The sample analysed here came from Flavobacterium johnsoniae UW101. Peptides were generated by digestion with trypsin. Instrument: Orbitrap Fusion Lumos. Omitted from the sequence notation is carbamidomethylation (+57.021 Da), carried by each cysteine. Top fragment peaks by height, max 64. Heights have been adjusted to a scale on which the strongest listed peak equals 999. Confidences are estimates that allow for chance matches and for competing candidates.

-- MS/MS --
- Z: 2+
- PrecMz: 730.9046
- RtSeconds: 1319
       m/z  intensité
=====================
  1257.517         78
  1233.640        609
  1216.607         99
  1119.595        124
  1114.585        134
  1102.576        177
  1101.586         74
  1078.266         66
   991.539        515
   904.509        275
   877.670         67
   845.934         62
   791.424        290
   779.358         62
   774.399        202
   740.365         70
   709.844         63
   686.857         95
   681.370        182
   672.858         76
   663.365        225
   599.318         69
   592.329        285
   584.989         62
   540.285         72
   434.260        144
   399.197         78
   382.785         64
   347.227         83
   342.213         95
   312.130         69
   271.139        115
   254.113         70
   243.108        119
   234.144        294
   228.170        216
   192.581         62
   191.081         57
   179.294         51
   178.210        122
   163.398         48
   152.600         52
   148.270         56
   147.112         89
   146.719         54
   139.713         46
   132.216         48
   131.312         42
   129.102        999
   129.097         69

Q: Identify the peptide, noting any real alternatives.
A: VKNQSIQAGTSISK (0.99)

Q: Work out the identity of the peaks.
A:
ion	m/z
y1-H2O	129.102
y1	147.112
b2	228.170
y2	234.144
int NQ	243.108
b3	342.213
y3	347.227
y4	434.260
y6	592.329
y7	663.365
y13-NH3++	672.858
y13++	681.370
y8-NH3	774.399
y8	791.424
y9	904.509
y10	991.539
y11-H2O	1101.586
y11-NH3	1102.576
b11	1114.585
y11	1119.595
y12-NH3	1216.607
y12	1233.640

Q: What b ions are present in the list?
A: b2, b3 and b11.

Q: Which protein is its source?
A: Peptidoglycan glycosyltransferase (Fjoh_1805, A5FIX8), residues 647 to 660.